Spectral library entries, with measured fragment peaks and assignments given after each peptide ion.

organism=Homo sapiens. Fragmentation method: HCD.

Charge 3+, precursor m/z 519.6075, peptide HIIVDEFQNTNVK
110.072 12 imm H
120.081 100 imm F
129.102 11 y_1-H2O
130.087 6 y_1-NH3
136.076 37
147.113 11 y_1
157.097 11
167.056 13
175.119 6
205.100 11
207.113 8
216.098 10 int NT
223.155 20 a_2
231.112 5
233.095 5
239.095 5
245.076 5 int DE
246.182 7 y_2
251.150 31 b_2
299.062 46
330.141 4 int NTN
343.188 6 y_6-H2O++
344.976 9
346.224 14 b_3-H2O
359.029 5
360.224 8 y_3
364.234 27 b_3
395.718 5
402.234 4
415.038 10
435.235 4
436.236 5
441.175 4
461.272 13 y_4
463.304 18 b_4
495.220 4
508.288 4
522.245 4
531.254 5
540.242 5
558.290 10 y_5-NH3
575.315 40 y_5
578.331 30 b_5
594.288 7
607.362 6
623.321 4
668.335 4
669.322 7
679.380 7 a_6
685.360 7 y_6-H2O
686.347 27 y_6-NH3
689.359 4 b_6-H2O
697.326 5
703.373 25 y_6
707.372 52 b_6
736.397 6
807.434 24
820.449 6
837.416 5
850.439 6 y_7
854.437 6 b_7
877.478 10
880.420 6
924.441 6
Match confidence: 99%